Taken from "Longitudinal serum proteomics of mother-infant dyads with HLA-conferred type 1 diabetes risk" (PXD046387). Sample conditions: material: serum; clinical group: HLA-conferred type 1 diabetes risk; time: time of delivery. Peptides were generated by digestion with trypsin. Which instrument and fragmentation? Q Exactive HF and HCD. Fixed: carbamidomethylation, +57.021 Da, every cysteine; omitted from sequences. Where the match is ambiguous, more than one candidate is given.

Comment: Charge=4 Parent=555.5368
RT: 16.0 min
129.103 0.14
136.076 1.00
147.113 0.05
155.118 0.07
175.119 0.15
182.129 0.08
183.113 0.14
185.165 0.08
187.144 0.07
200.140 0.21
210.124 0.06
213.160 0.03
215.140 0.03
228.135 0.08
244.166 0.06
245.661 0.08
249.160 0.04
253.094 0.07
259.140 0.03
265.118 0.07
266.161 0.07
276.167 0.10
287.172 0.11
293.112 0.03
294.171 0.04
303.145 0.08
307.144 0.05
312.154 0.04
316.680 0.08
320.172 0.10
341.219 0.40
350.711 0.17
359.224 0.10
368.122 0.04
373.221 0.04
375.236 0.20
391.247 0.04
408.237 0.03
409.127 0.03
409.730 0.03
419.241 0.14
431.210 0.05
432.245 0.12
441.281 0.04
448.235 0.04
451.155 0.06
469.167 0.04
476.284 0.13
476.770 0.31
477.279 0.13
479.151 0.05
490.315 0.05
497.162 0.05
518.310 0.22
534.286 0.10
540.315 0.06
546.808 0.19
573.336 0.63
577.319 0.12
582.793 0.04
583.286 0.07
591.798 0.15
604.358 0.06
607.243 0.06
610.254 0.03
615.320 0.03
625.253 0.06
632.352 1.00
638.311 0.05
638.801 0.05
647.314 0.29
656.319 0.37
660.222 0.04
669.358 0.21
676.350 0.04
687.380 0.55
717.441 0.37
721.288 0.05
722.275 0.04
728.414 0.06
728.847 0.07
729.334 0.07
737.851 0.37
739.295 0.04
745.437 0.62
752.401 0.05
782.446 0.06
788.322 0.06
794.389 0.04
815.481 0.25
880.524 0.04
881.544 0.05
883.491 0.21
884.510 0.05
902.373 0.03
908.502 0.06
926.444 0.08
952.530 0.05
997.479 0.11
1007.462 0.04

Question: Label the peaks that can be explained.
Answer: 136.076 -> immonium Y; 632.352 -> b5; 573.336 -> y5; 745.437 -> b6; 687.380 -> y6; 656.319 -> y11++; 737.851 -> y12++; 717.441 -> a6; 476.770 -> y8++; 647.314 -> y11-H2O++; 815.481 -> y7; 518.310 -> b4; 200.140 -> int NL-CO; 375.236 -> y3; 175.119 -> y1; 591.798 -> y10++; 419.241 -> b3; 476.284 -> y4; 287.172 -> y5++; 534.286 -> y9++; 320.172 -> b2; 276.167 -> y2; 303.145 -> b2-NH3; 228.135 -> int NL; 316.680 -> b5++; 266.161 -> int HK; 729.334 -> y12-NH3++; 253.094 -> int DH; 583.286 -> y10-NH3++; 265.118 -> int YE-CO; 728.847 -> y12-H2O++; 908.502 -> b7; 210.124 -> b3++; 728.414 -> b6-NH3; 604.358 -> a5; 490.315 -> a4; 952.530 -> y8; 497.162 -> int EDDH; 368.122 -> int DDH; 373.221 -> b6++; 391.247 -> a3; 794.389 -> y13++; 582.793 -> y10-H2O++; 615.320 -> b5-NH3; 293.112 -> int YE; 259.140 -> y2-NH3; 408.237 -> y7++

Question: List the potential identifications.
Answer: YRVVNLYEDDHKNPTVTR [firm, 99%]